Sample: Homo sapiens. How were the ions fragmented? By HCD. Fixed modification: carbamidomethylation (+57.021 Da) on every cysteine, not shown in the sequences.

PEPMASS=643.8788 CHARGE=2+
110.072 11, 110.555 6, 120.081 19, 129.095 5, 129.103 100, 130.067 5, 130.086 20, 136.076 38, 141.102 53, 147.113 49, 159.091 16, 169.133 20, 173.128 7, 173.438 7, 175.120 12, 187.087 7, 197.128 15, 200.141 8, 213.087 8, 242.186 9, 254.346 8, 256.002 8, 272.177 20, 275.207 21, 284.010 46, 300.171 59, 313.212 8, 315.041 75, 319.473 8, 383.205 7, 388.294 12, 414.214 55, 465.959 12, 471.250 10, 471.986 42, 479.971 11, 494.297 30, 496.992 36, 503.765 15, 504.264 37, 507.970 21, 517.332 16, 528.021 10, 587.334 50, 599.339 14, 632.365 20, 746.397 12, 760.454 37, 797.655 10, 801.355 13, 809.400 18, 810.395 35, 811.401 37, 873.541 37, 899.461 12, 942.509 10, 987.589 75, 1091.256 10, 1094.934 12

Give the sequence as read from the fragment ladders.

From precursor m/z 643.8788 and charge 2+, the neutral mass comes to 1285.743 Da.

y series read C-terminus first; origin at water plus a proton (19.018):
y1 147.113: +128.095 = K
y2 275.207: +128.094 = K
y3 388.294: +113.087 = L/I
y4 517.332: +129.038 = E
y5 632.365: +115.033 = D
y6 760.454: +128.089 = K
y7 873.541: +113.087 = L/I
y8 987.589: +114.048 = N
From the final y ion to the whole peptide (MH+): 299.16 = perhaps L/I + W (order unknown)

We read the b series from the N-terminus, starting from a proton (1.007):
b2 300.171: +299.164 = perhaps L/I + W (order unknown)
b3 414.214: +114.043 = N
b ion 899.461: +485.247 = a gap, not read here
Beyond the last b ion, up to the whole peptide (MH+, less water): 369.28 = a gap, not read here

These singly charged ions give only part of the sequence: [299.164 Da]NLKDELKK. Read L as L or I.

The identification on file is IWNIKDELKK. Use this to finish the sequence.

IW weighs 299.163, for the gap of 299.164.
Calculated mass 1285.739 Da; observed 1285.743 Da.

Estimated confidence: very high, 99%
Ions assigned:
y(1)-H2O 129.10
y(1)-NH3 130.09
y(1) 147.11
W immonium 159.09
a(2) 272.18
y(2) 275.21
b(2) 300.17
y(3) 388.29
b(3) 414.21
y(8)(2+) 494.30
y(4) 517.33
y(9)(2+) 587.33
y(5) 632.37
y(6) 760.45
y(7) 873.54
b(7) 899.46
y(8) 987.59